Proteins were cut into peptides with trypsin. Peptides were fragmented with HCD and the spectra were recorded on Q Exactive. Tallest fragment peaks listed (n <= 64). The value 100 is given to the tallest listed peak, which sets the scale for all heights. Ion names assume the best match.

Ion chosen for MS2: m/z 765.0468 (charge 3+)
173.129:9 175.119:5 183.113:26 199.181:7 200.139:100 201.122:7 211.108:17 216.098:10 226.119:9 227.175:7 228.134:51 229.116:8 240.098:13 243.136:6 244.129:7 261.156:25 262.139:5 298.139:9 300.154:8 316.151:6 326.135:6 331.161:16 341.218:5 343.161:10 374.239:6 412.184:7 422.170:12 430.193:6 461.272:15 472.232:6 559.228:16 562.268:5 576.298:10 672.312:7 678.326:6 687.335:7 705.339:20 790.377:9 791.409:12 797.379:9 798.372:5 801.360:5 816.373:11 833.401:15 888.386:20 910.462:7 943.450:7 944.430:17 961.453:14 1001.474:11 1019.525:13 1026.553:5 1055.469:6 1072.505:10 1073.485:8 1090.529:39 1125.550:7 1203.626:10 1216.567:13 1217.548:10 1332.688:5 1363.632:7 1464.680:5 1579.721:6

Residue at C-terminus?
Lysine (K).

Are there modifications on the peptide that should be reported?
Yes, report oxidation on M4.

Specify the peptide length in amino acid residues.
Its length is 20 residues.

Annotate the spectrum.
{"261.156": "y2 +NK", "374.239": "y3 +I", "461.272": "y4 +S", "576.298": "y5 +D", "705.339": "y6 +E", "833.401": "y7 +Q", "961.453": "y8 +Q", "910.462": "y16++", "678.326": "b6", "791.409": "b7 +I", "1019.525": "b9 +LD", "1332.688": "b12 +ALE", "244.129": "y2-NH3", "687.335": "y6-H2O", "816.373": "y7-NH3", "943.450": "y8-H2O", "944.430": "y8-NH3", "472.232": "y8-H2O++", "1072.505": "y9-H2O", "1073.485": "y9-NH3", "298.139": "internal DSI-H2O", "300.154": "internal LDA", "316.151": "internal DSI", "430.193": "internal DSIN", "562.268": "internal PM(+15.99)GFI"}

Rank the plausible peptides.
KTPM(+15.99)GFILDALEQQEDSINK
Probability correct: 0.90

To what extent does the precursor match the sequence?
The calculated value is m/z 765.0509, and the resulting error is -5.3 ppm.

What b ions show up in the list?
b6, b7, b9 and b12.

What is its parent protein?
PRA1 family protein (ARL6IP5, H0ZHM6), residues 159 to 178.

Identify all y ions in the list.
y2, y3, y4, y5, y6, y7, y8 and y16.